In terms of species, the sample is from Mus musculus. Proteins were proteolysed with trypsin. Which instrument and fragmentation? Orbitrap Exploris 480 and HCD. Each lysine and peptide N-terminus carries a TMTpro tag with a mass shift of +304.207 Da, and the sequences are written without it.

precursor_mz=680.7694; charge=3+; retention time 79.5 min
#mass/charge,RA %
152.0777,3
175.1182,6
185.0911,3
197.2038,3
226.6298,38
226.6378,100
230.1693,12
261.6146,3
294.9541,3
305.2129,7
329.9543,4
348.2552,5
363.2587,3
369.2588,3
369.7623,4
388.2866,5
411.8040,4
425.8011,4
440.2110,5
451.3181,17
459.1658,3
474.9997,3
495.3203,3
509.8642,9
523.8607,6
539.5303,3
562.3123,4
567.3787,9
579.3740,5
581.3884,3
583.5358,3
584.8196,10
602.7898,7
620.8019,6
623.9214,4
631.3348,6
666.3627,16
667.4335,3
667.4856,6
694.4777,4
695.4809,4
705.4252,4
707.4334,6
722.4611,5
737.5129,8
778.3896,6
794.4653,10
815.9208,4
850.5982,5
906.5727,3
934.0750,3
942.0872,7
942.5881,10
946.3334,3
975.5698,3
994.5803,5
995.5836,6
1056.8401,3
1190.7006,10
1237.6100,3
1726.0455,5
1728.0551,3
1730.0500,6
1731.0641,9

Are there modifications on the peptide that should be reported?
No, there is none to report.

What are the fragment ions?
451.3181: y1+
579.3740: y2+
707.4334: y3+
794.4653: y4+
994.5803: y6+
1190.7006: y8+
737.5129: b1+
369.2588: b1++
850.5982: b2+
425.8011: b2++
523.8607: b4++
567.3787: b5++
623.9214: b6++
667.4335: b7++
722.4611: b8-H2O++
305.2129: cleaved tag
995.5836: y6+ iso1

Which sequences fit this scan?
{"KLPVSLSQQK": "high"}